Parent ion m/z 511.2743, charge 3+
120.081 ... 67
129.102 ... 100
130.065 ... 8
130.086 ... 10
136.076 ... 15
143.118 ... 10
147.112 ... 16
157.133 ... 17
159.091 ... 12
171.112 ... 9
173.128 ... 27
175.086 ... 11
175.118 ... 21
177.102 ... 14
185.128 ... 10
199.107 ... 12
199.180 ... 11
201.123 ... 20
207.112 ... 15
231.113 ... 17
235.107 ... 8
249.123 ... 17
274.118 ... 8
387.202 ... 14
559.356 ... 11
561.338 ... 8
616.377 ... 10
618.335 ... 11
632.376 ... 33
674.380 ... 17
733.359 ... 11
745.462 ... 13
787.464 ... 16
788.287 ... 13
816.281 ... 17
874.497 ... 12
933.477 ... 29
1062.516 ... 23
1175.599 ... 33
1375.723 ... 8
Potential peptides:
1. [Carbamidomethyl]-VSILESLDKWER (80%)
Precursor neutral mass: 1530.801 Da
Assigned peaks: 129.102: a1, 159.091: immonium W, 175.118: y1, 618.335: y4, 733.359: y5, 933.477: y7, 1062.516: y8, 1175.599: y9, 1375.723: y11

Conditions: Taxon: Mus musculus. The sample: strain: NOD; material: pancreatic islets. The proteins underwent trypsin digestion. Data acquired on timsTOF. Note that fragments of known charge are reported as if singly charged.